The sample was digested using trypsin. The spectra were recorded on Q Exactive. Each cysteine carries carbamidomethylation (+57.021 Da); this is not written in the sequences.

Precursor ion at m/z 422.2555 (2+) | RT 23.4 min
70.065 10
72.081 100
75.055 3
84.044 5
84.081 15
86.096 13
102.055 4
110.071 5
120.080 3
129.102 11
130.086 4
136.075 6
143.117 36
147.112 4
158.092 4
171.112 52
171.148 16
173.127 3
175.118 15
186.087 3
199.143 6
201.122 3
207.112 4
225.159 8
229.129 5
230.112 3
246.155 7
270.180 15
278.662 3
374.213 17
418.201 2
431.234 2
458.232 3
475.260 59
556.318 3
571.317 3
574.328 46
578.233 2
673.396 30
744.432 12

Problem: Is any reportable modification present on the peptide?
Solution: Modifications to report: none.

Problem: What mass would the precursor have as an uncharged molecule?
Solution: 842.496 Da, the result of (m/z minus 1.00728) times 2.

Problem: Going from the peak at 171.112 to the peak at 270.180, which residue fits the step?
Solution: The two peaks differ by 99.068; this matches valine (V), residue mass 99.068.

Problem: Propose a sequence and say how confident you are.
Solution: VAVVTGAAR (prob. 99%)

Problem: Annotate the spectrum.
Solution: 72.081 = imm(V) | 475.260 = y(5) | 171.112 = b(2) | 574.328 = y(6) | 143.117 = a(2) | 673.396 = y(7) | 374.213 = y(4) | 171.148 = int. VV-CO | 270.180 = b(3) | 175.118 = y(1) | 744.432 = y(8) | 246.155 = y(2) | 199.143 = int. VV | 229.129 = y(2)-NH3 | 158.092 = y(1)-NH3 | 458.232 = y(5)-NH3 | 173.127 = int. VT-CO | 230.112 = int. TGA | 201.122 = int. VT | 278.662 = y(6)-H2O(2+) | 556.318 = y(6)-H2O

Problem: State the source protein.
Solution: 15-hydroxyprostaglandin dehydrogenase [NAD(+)] (MEDL_41915, A0A8S3TFH6), residues 5 to 13 (not unique: other genes encoding it, 1).

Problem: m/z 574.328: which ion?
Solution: The ion observed at m/z 574.328 is y(6). It represents the last 6 residues (VTGAAR), charge 1+.

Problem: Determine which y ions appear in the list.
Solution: y1, y2, y4, y5, y6, y7 and y8.